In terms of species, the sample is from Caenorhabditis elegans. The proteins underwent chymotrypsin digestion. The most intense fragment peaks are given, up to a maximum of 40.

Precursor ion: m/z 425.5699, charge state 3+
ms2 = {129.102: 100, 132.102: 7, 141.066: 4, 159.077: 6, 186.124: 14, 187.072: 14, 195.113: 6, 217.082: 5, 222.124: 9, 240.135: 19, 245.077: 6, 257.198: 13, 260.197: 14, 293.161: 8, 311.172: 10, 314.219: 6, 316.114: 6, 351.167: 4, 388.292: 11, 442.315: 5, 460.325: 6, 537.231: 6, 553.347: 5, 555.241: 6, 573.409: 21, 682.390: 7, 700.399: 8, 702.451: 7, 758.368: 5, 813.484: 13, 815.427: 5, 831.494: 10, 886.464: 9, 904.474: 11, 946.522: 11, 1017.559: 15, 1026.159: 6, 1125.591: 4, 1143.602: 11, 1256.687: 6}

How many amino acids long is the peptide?
Residue count: 11.

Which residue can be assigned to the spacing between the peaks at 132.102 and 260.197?
Peak-to-peak difference 128.095; matches lysine (K), residue mass 128.095.

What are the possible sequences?
EKADEEGKKKL (high, 99%)

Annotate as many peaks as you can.
y1 (132.102), y2 (260.197), y3 (388.292), y5 (573.409), y6 (702.451), y7 (831.494), y8 (946.522), y9 (1017.559), b10 (1143.602), y7-H2O (813.484), b2-H2O (240.135), b3-H2O (311.172), b5-H2O (555.241), b10-H2O (1125.591), internal GKK (314.219), internal ADE (316.114), internal GKKK (442.315)

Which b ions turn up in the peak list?
b10.

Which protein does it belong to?
Serine/threonine-protein phosphatase Pgam5, mitochondrial (pgam-5, Q09422), residues 75 to 85.

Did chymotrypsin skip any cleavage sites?
The peptide contains none.